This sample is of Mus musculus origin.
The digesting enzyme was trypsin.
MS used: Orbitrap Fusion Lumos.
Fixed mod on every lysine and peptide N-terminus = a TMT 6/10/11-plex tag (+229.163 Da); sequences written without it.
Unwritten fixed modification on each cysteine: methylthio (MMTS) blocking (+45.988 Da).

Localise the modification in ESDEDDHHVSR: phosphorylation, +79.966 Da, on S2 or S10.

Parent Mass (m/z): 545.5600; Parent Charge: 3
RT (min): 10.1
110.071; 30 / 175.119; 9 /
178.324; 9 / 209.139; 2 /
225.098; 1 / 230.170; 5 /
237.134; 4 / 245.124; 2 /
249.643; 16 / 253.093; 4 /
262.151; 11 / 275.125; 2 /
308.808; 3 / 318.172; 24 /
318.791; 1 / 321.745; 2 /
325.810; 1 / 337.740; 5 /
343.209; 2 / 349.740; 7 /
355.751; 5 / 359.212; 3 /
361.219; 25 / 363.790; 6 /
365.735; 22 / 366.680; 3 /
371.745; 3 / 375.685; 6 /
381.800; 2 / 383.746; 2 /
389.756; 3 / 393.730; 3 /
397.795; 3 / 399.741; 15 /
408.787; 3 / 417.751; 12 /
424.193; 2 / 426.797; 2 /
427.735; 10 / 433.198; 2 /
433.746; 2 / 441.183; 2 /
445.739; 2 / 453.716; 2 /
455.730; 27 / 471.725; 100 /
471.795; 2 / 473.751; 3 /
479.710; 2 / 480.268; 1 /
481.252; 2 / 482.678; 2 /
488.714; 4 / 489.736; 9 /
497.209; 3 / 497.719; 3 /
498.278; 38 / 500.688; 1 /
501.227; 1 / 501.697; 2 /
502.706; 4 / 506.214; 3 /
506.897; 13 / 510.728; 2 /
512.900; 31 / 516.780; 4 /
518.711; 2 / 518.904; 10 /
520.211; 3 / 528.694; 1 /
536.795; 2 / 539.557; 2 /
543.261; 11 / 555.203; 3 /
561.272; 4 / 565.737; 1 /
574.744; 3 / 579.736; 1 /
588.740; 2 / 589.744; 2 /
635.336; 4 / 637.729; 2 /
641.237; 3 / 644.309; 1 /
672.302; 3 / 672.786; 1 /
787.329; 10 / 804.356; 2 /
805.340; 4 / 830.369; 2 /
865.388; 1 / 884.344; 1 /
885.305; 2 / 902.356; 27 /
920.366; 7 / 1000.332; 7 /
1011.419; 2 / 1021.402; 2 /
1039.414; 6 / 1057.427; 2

The modified residue is S2: ES[+79.9663]DEDDHHVSR. The observation of y5^2 at 318.172, y3 at 361.219 and y4 at 498.278 is consistent with S2 and inconsistent with S10.

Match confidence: 99%
Peak assignments: y4 498.278, parent-98^3 512.900, Imm-H 110.071, b6-98 902.356, y3 361.219, y5^2 318.172, y4^2 249.643, y2 262.151, b3-98 543.261, b5-98 787.329, y1 175.119, b6 1000.332, b7-98 1039.414, y6^2 375.685, intact tag 230.170, y5 635.336, internal HV 237.134, y8-18^2 488.714, internal DH 253.093, y6-18^2 366.680, y8^2 497.719, b7-98^2 520.211, b1 359.212, b3 641.237, b4-98 672.302, y4-17 481.252, internal HV-28 209.139, y7^2 433.198, parent-18^3 539.557, internal HH 275.125, y10-98^2 589.744, b8-98^2 588.740, y7-18^2 424.193, b5 885.305, y2-17 245.124, b8^2 637.729, y3-18 343.209, internal DH-28 225.098, y7 865.388, y4-18 480.268